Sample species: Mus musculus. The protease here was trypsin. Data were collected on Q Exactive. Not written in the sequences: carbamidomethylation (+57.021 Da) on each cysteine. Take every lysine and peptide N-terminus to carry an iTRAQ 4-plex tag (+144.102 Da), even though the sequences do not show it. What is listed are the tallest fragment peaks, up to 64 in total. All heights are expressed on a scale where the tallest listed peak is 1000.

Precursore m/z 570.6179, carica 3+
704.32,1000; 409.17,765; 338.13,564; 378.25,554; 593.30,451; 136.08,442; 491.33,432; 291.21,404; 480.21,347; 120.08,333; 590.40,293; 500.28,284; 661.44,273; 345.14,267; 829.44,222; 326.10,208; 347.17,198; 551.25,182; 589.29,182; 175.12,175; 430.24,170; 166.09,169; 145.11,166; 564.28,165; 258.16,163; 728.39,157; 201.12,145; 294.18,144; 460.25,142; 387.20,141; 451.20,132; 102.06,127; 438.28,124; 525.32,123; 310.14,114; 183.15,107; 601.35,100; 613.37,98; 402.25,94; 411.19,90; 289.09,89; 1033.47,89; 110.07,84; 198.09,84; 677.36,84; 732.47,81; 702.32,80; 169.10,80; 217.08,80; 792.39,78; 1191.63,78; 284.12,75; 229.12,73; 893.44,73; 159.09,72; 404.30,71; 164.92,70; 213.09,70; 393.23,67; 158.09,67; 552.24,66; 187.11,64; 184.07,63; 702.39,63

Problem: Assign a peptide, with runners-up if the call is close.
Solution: SDLEDITDLIEM[Oxidation]R (confidence 99%)

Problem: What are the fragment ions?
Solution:
immonium E: 102.06
whole tag: 145.11
y1-17: 158.09
y1: 175.12
y2-64: 258.16
b2: 347.17
y3-64: 387.20
y3: 451.20
b3: 460.25
y4-64: 500.28
y4: 564.28
b4: 589.29
y5-64: 613.37
y5: 677.36
b5: 704.32
y6-64: 728.39
y6: 792.39
y7-64: 829.44
y7: 893.44
b8: 1033.47

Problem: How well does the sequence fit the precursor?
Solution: m/z calculated: 570.6176. Resulting error: +0.4 ppm.

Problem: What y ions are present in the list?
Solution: y1, y3, y4, y5, y6 and y7.